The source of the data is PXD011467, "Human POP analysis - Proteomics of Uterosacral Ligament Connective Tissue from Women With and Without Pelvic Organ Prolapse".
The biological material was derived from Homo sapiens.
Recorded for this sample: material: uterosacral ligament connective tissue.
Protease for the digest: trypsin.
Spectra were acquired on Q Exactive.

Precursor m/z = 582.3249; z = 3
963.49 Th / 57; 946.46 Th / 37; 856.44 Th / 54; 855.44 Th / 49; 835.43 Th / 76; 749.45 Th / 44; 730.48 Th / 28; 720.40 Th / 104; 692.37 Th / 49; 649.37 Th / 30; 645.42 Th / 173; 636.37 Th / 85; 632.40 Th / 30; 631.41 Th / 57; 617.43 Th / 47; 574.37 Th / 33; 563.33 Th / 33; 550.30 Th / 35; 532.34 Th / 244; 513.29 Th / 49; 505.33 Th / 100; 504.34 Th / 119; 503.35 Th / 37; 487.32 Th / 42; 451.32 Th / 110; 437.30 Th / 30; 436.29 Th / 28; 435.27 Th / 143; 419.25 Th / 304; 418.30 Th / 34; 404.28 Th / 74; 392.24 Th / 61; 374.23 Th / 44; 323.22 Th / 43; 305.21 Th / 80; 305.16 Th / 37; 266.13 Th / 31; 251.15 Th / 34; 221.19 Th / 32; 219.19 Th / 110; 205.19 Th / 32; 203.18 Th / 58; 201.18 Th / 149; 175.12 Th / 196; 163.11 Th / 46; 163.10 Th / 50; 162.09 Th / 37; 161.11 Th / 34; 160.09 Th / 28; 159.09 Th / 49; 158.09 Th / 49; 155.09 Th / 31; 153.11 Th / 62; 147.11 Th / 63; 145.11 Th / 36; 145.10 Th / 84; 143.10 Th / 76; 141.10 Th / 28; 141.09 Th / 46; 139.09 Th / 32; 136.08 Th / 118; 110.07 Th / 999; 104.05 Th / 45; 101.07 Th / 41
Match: (itraq8)-NLLHQDAVDLFR
Probability correct: 0.99
Theoretical neutral mass: 1743.9575 Da | Error: -2.6 ppm | Matched intensity: 54% | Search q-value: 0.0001 | From protein: Synaptojanin-2-binding protein (SYNJ2BP, P57105) | Residues: 75-86 | Taxon: Homo sapiens | Measured neutral mass: 1743.953 Da | Order taken from the database: L10-F11
Matched peaks: Imm-H = 110.07, b1 = 419.25, b2 = 532.34, y1 = 175.12, b3 = 645.42, y3 = 435.27, a2 = 504.34, y6 = 720.40, y7 = 835.43, y8 = 963.49, y1-NH3 = 158.09, b6^2 = 513.29, a3 = 617.43, Imm-Q = 101.07, y2-NH3 = 305.16, y8-NH3 = 946.46, y4 = 550.30, int(LH) = 251.15, int(HQ) = 266.13, y5 = 649.37